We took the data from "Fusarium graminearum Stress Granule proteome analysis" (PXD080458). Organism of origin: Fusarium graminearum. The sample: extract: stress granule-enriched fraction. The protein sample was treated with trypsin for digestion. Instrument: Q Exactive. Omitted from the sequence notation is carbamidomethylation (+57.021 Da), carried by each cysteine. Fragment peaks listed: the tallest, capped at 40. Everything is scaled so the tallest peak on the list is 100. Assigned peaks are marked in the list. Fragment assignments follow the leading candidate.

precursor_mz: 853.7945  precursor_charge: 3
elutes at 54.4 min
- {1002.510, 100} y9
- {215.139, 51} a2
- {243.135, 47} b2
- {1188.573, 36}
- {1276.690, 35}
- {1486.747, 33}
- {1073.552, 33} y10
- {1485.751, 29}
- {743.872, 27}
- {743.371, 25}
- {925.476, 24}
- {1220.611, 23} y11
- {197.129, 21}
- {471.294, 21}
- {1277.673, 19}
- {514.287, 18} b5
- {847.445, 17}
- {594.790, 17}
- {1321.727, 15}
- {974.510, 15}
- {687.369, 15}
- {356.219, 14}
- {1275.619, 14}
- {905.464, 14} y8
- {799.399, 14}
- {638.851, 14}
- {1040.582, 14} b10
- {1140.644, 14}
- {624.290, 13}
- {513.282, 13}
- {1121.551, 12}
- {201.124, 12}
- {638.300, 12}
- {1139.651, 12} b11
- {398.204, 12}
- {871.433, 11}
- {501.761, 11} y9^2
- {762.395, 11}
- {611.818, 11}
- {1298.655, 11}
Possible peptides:
1. IETGIIKPGMVVTFAPS(fo)NVTTEVK (0.25)
2. IETGIIKPGMVVTFAPSNVT(fo)TEVK (0.05)
3. IETGIIKPGMVVTFAPSNVTT(fo)EVK (0.05)
The peaks do not settle the modification site.
Neutral mass: 2558.362 Da